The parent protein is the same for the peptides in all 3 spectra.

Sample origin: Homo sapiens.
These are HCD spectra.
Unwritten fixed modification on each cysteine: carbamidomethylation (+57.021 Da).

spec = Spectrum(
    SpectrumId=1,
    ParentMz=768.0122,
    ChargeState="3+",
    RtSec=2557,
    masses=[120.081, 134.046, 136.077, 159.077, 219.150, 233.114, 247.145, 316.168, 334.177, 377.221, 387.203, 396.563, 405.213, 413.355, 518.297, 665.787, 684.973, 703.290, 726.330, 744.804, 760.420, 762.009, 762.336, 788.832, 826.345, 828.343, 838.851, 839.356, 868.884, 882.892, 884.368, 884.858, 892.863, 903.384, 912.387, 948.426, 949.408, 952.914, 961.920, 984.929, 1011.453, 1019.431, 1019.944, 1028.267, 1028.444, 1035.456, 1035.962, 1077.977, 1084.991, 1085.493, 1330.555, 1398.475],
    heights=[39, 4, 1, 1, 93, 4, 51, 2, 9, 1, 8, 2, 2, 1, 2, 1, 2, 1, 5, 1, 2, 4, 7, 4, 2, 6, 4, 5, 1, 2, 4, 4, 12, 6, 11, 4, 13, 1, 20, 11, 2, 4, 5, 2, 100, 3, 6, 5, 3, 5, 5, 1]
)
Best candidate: FVSAIEGMHPNQEDHETFVD [secure]
Fragment matches:
- immonium F, 120.081
- y1, 134.046
- int SA, 159.077
- a2, 219.150
- y2, 233.114
- b2, 247.145
- b3-18, 316.168
- b3, 334.177
- a4, 377.221
- b4-18, 387.203
- b4, 405.213
- b5, 518.297
- y11^2, 665.787
- precursor-18^3, 762.009
- precursor-17^3, 762.336
- y14^2, 828.343
- y15^2, 892.863
- y16^2, 949.408
- b17-18^2, 952.914
- b17^2, 961.920
- y17^2, 984.929
- y18-18^2, 1019.431
- y18-17^2, 1019.944
- y18^2, 1028.444
- b18^2, 1035.456
- b18^2 13C, 1035.962
- y19^2, 1077.977
- b19^2, 1084.991
- b19^2 13C, 1085.493
- y11, 1330.555

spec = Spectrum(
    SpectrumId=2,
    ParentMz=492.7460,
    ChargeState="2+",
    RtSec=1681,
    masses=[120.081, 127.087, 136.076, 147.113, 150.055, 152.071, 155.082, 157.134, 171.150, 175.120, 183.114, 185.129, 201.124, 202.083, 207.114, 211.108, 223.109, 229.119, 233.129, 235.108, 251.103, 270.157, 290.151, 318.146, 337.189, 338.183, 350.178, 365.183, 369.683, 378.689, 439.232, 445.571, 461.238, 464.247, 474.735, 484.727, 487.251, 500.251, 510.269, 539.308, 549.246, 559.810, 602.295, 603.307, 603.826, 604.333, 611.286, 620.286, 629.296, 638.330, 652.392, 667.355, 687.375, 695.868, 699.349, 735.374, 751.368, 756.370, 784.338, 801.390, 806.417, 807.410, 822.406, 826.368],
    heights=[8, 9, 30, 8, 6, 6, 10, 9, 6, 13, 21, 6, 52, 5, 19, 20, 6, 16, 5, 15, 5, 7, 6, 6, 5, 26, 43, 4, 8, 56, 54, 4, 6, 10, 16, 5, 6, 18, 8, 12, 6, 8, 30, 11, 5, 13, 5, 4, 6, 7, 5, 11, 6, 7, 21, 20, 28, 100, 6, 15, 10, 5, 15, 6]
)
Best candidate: EVGPYTYR [secure]
Fragment matches:
- int GP-28, 127.087
- immonium Y, 136.076
- int GP, 155.082
- y1, 175.120
- a2, 201.124
- b2-18, 211.108
- b2, 229.119
- int GPY, 318.146
- y2, 338.183
- y5^2, 350.178
- b4-18, 365.183
- y6-18^2, 369.683
- y6^2, 378.689
- y3, 439.232
- y4, 602.295
- b6-18, 629.296
- y5, 699.349
- y6, 756.370

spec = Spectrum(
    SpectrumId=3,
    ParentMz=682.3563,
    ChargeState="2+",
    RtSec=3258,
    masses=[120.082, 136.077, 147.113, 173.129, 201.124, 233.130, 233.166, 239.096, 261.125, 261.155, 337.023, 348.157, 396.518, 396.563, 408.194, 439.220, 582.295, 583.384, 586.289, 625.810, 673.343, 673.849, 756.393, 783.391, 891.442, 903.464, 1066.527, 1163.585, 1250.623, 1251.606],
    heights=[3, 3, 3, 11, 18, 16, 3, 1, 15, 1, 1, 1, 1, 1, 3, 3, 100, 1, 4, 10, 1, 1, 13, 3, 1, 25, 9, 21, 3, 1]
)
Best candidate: ISPYFGLFYEK [secure]
Fragment matches:
- immonium F, 120.082
- immonium Y, 136.077
- y1, 147.113
- a2, 173.129
- b2, 201.124
- int PY-28, 233.130
- int PY, 261.125
- int SPY, 348.157
- int PYF, 408.194
- y3, 439.220
- y9^2, 582.295
- y4, 586.289
- y10^2, 625.810
- precursor-18^2, 673.343
- precursor-18^2 13C, 673.849
- y6, 756.393
- y7, 903.464
- y8, 1066.527
- y9, 1163.585
- y10, 1250.623

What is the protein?
Lysosome membrane protein 2 (SCARB2, Q14108).

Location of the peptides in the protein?
EVGPYTYR (85-92), ISPYFGLFYEK (195-205), FVSAIEGMHPNQEDHETFVD (349-368).

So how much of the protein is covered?
That is 39 of 478 residues, so 8%.